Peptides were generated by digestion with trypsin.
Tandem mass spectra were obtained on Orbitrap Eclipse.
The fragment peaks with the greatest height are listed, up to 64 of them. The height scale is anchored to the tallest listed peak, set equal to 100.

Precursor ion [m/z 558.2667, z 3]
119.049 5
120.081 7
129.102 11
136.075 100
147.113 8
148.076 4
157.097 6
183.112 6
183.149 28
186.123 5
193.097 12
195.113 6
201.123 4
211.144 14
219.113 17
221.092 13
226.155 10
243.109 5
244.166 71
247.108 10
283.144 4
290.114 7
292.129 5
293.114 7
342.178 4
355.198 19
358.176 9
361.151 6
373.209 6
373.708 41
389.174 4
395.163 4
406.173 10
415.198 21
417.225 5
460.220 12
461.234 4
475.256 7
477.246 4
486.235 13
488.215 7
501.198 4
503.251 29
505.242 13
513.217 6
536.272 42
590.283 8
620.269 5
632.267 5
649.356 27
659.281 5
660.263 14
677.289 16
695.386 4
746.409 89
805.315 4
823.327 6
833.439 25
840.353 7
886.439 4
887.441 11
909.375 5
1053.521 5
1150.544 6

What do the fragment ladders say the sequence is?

Precursor at m/z 558.2667 and 3+, hence neutral mass 1671.778 Da.

y series, C-terminal residue first, counted from water plus a proton (19.018):
y1 147.113: +128.095 = K
y2 244.166: +97.053 = P
y3 373.209: +129.043 = E
y4 536.272: +163.063 = Y
y5 649.356: +113.084 = L/I
y6 746.409: +97.053 = P
y7 833.439: +87.030 = S
y9 1053.521: +220.082 = a gap consistent with G + Y
Gap between the last y ion and the whole peptide (MH+): 619.26 = an unread stretch

The b series goes from the N-terminus, and its starting value is a proton (1.007):
b2 221.092: +220.085 = a gap consistent with G + Y
b3 292.129: +71.037 = A
b4 406.173: +114.044 = N
b5 505.242: +99.069 = V
b6 620.269: +115.027 = D
b7 677.289: +57.020 = G
b8 840.353: +163.064 = Y

Partial sequence: <gap 220.085>ANVDGYSPLYEPK. Read L as L or I.

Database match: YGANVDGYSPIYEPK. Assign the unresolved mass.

220.085: YG, 220.085 by calculation
The peptide's calculated mass is 1671.778 Da.

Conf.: 99%
Fragment assignments: 129.102 = y1-H2O; 136.075 = Imm-Y; 147.113 = y1; 183.149 = PI-CO internal; 193.097 = a2; 211.144 = PI internal; 221.092 = b2; 226.155 = y2-H2O; 243.109 = GAN internal; 244.166 = y2; 292.129 = b3; 293.114 = YE internal; 342.178 = GANV internal; 355.198 = y3-H2O; 373.209 = y3; 373.708 = y6++; 406.173 = b4; 417.225 = y7++; 477.246 = a5; 488.215 = b5-NH3; 503.251 = PIYE internal; 505.242 = b5; 536.272 = y4; 620.269 = b6; 649.356 = y5; 659.281 = b7-H2O; 660.263 = b7-NH3; 677.289 = b7; 746.409 = y6; 823.327 = b8-NH3; 833.439 = y7; 840.353 = b8; 909.375 = b9-H2O; 1053.521 = y9; 1150.544 = y10-H2O